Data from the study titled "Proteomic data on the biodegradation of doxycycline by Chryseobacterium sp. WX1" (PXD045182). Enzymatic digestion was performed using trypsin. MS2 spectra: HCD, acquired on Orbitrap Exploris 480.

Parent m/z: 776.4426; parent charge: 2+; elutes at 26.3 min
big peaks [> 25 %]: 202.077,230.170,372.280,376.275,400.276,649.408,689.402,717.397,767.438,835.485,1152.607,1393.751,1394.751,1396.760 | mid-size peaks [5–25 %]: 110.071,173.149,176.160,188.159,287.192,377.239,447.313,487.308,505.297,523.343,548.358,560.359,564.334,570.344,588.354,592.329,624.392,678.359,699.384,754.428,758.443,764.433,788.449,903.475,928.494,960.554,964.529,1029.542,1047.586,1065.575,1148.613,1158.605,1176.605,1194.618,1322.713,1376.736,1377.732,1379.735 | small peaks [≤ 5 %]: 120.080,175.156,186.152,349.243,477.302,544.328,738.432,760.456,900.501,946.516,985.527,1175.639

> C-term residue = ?
Lysine, symbol K.

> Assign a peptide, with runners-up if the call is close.
(+229.16)-FQSPVN(+0.98)TTAK(+229.16)
Certainty: very strong

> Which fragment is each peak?
376.275 y1 +K(+229.16)
447.313 y2 +A
548.358 y3 +T
649.408 y4 +T
764.433 y5 +N(+0.98)
960.554 y7 +PV
1047.586 y8 +S
1175.639 y9 +Q
377.239 b1 +(+229.16)-F
505.297 b2 +Q
592.329 b3 +S
788.449 b5 +PV
903.475 b6 +N(+0.98)
1176.605 b9 +TTA
1158.605 b9-H2O
349.243 a1
477.302 a2
564.334 a3
760.456 a5
1148.613 a9
767.438 prec-H2O^2+
120.080 Imm-F
230.170 cleaved tag

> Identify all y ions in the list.
y1, y2, y3, y4, y5, y7, y8 and y9.

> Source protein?
Thioredoxin (AOB46_17495, A0A0N1KR97, Chryseobacterium indologenes), residues 306 to 315; number of other genes with the same peptide: 2.

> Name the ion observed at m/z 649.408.
m/z 649.408 is due to y4, that is, the last 4 residues (TTAK), charge 1+.